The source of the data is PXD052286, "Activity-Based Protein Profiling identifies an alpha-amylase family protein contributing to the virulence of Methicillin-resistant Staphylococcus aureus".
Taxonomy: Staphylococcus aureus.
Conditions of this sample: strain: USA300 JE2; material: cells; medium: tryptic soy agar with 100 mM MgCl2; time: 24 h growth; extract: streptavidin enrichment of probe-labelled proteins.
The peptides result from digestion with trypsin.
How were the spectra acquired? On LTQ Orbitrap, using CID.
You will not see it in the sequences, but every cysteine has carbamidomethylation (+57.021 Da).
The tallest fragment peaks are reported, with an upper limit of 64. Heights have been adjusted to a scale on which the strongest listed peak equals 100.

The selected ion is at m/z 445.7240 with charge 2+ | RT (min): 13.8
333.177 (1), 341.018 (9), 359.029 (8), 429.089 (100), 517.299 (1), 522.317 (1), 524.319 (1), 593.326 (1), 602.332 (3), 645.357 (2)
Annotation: 517.299 y5, 645.357 y6 +Q
Possible sequences: {"NMQIEGAK": 0.90}
Mods: none
Calculated mass: 889.4328 Da
Precursor mass error: +0.8 ppm
Matched intensity: 3%
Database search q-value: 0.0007
Organism: Staphylococcus aureus
Measured neutral mass: 889.433 Da
Residues the ladder does not order: N1-M2, I4-K8